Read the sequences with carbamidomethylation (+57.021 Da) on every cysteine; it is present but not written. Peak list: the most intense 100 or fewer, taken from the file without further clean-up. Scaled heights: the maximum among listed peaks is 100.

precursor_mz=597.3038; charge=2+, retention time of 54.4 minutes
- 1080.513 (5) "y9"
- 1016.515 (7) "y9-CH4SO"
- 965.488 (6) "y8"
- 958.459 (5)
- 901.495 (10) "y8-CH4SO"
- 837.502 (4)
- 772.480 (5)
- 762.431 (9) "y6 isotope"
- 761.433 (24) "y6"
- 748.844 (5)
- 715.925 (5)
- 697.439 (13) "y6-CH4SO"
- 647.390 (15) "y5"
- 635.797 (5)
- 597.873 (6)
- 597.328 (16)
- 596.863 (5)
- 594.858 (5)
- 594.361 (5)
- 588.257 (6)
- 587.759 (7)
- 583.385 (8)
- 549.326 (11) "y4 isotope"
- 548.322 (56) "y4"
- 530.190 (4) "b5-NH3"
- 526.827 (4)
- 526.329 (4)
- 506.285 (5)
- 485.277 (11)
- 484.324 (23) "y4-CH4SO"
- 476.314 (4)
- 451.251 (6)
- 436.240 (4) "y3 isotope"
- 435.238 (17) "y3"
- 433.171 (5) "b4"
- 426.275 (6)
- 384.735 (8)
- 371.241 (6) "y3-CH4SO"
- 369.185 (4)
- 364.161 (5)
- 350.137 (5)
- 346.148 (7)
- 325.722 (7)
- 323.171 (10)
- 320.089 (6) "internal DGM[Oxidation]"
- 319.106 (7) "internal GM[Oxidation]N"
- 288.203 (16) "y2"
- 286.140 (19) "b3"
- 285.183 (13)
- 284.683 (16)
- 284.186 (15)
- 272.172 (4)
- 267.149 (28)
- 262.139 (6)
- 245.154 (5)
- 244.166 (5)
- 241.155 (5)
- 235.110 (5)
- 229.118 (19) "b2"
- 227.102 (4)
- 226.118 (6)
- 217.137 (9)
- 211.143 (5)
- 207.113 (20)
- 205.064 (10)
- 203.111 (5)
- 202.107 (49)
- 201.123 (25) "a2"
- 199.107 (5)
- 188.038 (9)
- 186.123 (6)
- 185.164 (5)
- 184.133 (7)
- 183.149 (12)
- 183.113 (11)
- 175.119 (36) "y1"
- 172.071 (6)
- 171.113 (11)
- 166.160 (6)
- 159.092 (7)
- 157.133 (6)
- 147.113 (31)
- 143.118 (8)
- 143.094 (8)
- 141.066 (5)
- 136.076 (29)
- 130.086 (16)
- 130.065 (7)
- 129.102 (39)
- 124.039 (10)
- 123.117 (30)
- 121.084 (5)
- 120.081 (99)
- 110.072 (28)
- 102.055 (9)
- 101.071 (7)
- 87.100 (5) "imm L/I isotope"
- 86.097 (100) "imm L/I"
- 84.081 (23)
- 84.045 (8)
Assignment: LDGM[Oxidation]NVLM[Oxidation]IR
Probability: 0.99
Error: -1.1 ppm | Matched intensity: 35% | Bond coverage: 9 of 9 | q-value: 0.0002 | From protein: pyruvate dehydrogenase (acetyl-transferring) (Pyruvate, D7FIP4) | Protein positions: 206-215

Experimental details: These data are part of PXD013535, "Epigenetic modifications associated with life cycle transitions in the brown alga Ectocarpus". This sample is of Ectocarpus siliculosus origin. Sample details: strain: Ec32; material: histones from isolated nuclei; extract: acid-extracted histones, SDS-PAGE gel band, protease digest. The protease here was trypsin. The peptide ions were fragmented by HCD; the mass spectrometer was Q Exactive HF-X.